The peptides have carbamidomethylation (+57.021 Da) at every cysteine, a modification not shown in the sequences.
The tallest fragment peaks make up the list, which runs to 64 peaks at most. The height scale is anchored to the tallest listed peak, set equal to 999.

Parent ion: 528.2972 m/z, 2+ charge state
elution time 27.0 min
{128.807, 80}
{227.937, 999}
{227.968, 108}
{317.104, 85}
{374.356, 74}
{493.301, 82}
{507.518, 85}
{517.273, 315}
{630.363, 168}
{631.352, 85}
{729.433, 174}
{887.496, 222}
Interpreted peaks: 517.27 is y5, 630.36 is y6 +L, 729.43 is y7 +V, 887.50 is y9 +SA
Plausible peptides:
1. APSAVLPSTGR: probable, 90%
Chemical formula: C45H78N14O15; Calculated mass: 1054.5771 Da; Mass error: +2.6 ppm; Intensity explained: 36%; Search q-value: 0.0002; Protein's organism: Heterocephalus glaber

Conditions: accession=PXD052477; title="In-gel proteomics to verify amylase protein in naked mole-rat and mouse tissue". Species listed for the study: Mus musculus and Heterocephalus glaber. Sample details: extract: in-gel tryptic digest. Enzyme used for proteolysis: trypsin. Precursors were fragmented using HCD; instrument: Orbitrap Exploris 480.